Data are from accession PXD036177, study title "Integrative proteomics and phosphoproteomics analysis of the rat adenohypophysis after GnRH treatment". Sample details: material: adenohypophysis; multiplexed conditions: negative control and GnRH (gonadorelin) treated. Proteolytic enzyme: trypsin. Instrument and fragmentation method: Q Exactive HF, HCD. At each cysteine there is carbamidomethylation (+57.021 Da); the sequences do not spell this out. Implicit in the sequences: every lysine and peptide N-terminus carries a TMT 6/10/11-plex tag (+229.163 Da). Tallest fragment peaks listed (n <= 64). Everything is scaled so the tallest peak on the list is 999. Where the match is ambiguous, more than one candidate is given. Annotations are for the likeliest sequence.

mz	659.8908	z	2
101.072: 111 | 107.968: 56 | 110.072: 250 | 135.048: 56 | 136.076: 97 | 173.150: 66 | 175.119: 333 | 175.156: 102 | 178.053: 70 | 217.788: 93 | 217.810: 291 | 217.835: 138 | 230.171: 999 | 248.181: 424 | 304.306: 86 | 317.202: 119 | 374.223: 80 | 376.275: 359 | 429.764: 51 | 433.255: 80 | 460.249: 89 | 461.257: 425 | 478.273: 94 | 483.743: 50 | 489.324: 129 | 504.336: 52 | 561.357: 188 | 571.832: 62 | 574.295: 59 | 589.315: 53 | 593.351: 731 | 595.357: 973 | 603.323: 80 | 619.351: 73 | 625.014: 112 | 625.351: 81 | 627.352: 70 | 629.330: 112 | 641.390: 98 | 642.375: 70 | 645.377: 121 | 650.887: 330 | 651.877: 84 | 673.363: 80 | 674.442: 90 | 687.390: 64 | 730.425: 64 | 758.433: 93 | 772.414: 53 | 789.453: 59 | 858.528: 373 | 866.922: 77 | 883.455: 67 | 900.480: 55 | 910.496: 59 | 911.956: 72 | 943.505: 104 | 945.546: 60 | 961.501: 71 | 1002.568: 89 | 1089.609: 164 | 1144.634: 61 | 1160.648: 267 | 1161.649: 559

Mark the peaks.
| m/z | ion |
|---|---|
| 376.275 | y1 +K |
| 504.336 | y2 +Q |
| 561.357 | y3 +G |
| 674.442 | y4 +L |
| 858.528 | y6 +PS |
| 429.764 | y6²⁺ |
| 945.546 | y7 +S |
| 1002.568 | y8 +G |
| 317.202 | b1 +S |
| 374.223 | b2 +G |
| 461.257 | b3 +S |
| 758.433 | b6 +PSL |
| 943.505 | b8 +GQ |
| 433.255 | a3 |
| 730.425 | a6 |
| 650.887 | p-H2O²⁺ |
| 101.072 | immonium Q |
| 230.171 | tag ion |

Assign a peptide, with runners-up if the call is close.
SGSPSLGQK
How sure: firm, 99%

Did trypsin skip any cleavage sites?
It has none.

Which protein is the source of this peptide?
Ankyrin repeat and LEM domain-containing protein 2 (Ankle2, Q7TP65), residues 688 to 696 (not unique: other genes encoding it, 1).

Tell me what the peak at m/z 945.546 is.
Peak m/z 945.546 -> y7: the last 7 residues (SPSLGQK), charge 1+.